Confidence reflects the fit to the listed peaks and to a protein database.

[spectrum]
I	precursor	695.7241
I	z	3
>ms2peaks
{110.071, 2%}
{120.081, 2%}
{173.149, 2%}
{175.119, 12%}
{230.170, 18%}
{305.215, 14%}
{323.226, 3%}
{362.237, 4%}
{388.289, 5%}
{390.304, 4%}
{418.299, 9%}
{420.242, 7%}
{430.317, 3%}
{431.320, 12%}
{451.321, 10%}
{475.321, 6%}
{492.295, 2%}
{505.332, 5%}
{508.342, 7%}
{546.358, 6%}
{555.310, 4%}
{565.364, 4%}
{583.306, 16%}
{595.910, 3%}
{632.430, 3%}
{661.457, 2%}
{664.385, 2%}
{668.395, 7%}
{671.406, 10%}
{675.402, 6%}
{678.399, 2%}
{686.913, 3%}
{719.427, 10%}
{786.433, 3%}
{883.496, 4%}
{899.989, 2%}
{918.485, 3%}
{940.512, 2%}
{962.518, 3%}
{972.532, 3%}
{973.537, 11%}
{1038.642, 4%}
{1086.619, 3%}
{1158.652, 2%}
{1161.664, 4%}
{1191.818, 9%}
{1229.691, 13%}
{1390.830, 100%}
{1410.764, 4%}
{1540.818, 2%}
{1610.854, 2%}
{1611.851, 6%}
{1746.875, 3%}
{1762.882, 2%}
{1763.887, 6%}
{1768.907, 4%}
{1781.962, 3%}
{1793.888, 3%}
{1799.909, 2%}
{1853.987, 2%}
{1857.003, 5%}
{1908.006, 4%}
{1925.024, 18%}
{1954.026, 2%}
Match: [TMTpro]-GLAENEENK[TMTpro]GFLR
Probability: 90%
Not ruled out: -
Monoisotopic mass: 2084.1511 Da
Precursor mass error: -0.3 ppm
Matched intensity: 15%
Protein's organism: Mus musculus
Order taken from the database: N5-E6, N8-K9, G10-L12
Peak labels: 120.08: F immonium, 175.12: y1, 305.22: cleaved tag, 362.24: b1, 475.32: b2, 492.30: y4, 546.36: b3, 675.40: b4, 918.49: b6, 1038.64: y6, 1410.76: y9, 1610.85: y11

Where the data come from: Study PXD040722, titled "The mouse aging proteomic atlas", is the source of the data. The sample material stems from Mus musculus. Conditions of this sample: strain: C57BL/6J; genotype: wild type; mixed in run: ages 6, 15, 24 and 30 months. Peptides were generated by digestion with trypsin. For these measurements the instrument was Orbitrap Fusion Lumos.